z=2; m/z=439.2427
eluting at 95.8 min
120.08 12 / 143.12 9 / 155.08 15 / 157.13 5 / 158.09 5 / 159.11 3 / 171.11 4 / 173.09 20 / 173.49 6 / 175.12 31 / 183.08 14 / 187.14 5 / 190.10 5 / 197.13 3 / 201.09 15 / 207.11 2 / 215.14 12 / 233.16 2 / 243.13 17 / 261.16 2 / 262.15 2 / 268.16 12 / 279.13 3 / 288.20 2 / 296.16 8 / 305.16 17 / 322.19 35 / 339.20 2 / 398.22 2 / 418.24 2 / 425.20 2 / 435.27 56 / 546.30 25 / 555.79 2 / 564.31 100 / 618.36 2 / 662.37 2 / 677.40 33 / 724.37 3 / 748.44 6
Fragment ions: y1 +R = 175.12, y2 +F = 322.19, y3 +I = 435.27, y4 +E = 564.31, y5 +I = 677.40, y5^2+ = 339.20, y6 +A = 748.44, b2 +EA = 201.09, y1-NH3 = 158.09, y2-NH3 = 305.16, y3-NH3 = 418.24, y4-H2O = 546.30, b2-H2O = 183.08, b3-H2O = 296.16, b4-H2O = 425.20, a2 = 173.09, int. IE-CO = 215.14, int. IF-CO = 233.16, int. IE = 243.13, int. IF = 261.16, imm. F = 120.08
Interpretation: EAIEIFR
Certainty: very high, 99%
Modifications: none | Elemental formula: C40H64N10O12 | Error: +0.4 ppm | Matched intensity: 83% | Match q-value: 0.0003 | Residues whose order the peaks leave open: none

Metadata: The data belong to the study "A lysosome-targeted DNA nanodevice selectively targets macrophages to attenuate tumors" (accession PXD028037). Derived from Mus musculus. The peptides come from proteins digested with trypsin. Fragmentation was carried out by HCD, with Orbitrap Fusion Lumos as the instrument.